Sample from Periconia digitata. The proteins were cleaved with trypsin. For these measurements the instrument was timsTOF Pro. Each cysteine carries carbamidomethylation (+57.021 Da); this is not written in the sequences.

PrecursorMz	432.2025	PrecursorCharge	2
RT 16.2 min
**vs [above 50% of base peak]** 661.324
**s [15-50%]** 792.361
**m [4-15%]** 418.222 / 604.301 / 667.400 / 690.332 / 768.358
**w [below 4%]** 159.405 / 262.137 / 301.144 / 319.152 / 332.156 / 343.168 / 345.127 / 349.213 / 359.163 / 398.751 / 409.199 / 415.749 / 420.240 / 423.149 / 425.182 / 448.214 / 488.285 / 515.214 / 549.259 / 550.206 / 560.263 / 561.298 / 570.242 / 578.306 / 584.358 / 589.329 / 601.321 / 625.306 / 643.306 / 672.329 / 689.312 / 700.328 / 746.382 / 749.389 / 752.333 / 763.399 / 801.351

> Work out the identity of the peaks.
262.137 → y2
418.222 → y4
604.301 → y5
661.324 → y6
792.361 → y7
301.144 → y3-H2O
643.306 → y6-H2O

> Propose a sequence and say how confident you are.
#1 AMGWVGDK	99%

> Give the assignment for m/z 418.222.
m/z 418.222 corresponds to y4, i.e. the last 4 residues (VGDK), charge 1+.

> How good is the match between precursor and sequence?
Theory gives m/z 432.2076; the error is then -11.9 ppm.

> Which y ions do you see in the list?
y2, y4, y5, y6 and y7.